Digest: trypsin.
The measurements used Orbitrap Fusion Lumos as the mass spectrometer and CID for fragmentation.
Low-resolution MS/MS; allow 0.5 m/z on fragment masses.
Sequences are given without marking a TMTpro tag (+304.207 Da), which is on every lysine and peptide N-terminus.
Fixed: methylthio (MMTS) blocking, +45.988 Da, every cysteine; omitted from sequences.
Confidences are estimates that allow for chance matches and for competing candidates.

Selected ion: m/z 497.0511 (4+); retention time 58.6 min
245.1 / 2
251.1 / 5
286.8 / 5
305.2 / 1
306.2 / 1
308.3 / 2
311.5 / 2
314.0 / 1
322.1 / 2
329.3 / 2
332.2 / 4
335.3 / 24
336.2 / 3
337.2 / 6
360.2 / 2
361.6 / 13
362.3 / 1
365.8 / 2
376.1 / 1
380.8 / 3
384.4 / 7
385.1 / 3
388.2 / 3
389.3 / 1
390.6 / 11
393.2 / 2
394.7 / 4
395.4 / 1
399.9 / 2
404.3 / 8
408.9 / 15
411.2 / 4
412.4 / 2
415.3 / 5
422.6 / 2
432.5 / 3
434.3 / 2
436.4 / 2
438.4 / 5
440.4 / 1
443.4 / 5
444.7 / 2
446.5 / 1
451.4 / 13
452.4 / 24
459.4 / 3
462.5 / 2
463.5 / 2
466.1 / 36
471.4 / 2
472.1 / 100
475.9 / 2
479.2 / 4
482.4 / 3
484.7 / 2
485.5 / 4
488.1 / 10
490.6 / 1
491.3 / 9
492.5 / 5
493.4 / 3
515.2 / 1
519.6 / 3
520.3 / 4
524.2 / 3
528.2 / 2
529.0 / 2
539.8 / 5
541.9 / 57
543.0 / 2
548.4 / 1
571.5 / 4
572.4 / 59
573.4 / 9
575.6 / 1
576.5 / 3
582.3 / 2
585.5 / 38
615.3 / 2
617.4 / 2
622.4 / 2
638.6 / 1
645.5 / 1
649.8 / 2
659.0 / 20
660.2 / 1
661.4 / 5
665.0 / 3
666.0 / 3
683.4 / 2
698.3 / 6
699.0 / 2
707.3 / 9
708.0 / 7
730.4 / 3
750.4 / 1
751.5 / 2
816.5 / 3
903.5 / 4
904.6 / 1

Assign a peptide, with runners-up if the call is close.
VPAPFSPPPSKPR [very high]

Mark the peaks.
541.9  y7²⁺
361.6  y7³⁺
585.5  y8²⁺
390.6  y8³⁺
659.0  y9²⁺
707.3  y10²⁺
472.1  y10³⁺
404.3  b1
572.4  b3
335.3  b4²⁺
816.5  b5
408.9  b5²⁺
903.5  b6
452.4  b6²⁺
573.4  b3 M+1
904.6  b6 M+1

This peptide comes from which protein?
NHS-like protein 3 (NHSL3, Q9P206), residues 607 to 619.

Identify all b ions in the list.
b1, b3, b4, b5 and b6.